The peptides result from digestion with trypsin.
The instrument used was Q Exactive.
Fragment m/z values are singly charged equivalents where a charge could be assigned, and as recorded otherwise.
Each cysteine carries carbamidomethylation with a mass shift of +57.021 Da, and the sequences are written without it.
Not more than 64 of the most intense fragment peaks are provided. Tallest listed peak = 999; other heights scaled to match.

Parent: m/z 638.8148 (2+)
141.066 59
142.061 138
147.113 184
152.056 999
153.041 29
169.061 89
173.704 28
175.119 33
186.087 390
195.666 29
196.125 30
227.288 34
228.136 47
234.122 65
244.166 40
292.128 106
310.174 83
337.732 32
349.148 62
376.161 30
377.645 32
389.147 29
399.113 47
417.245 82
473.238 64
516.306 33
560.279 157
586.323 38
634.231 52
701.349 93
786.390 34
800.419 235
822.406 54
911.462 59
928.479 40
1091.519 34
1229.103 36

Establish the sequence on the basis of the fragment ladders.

For precursor m/z 638.8148 and charge 2+: neutral mass 1275.615 Da.

y ions read from the C-terminal end; the starting point is water plus a proton (19.018):
y1 147.113: +128.095 = K
y2 310.174: +163.061 = Y
y3 473.238: +163.064 = Y
y4 586.323: +113.085 = L/I
y5 701.349: +115.026 = D
y6 800.419: +99.070 = V
y7 928.479: +128.060 = Q
What remains between the final y ion and the whole peptide (MH+)? 348.14 = an open gap

From a start of one proton (1.007), the b ions read from the N-terminal end:
b2 186.087: +185.080 = maybe A + N, or G + Q; order not shown
b3 349.148: +163.061 = Y

These singly charged ions give only part of the sequence: {185.080}YQVDLYYK. L is written for L/I.

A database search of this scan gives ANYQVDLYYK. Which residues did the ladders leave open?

AN accounts for the 185.080 gap (calc. 185.080).
Peptide mass: 1275.614 Da (calculated).

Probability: 99%
Matched peaks: 147.113 -> y(1), 169.061 -> b(2)-17, 186.087 -> b(2), 310.174 -> y(2), 349.148 -> b(3), 473.238 -> y(3), 586.323 -> y(4), 701.349 -> y(5), 800.419 -> y(6), 911.462 -> y(7)-17, 928.479 -> y(7)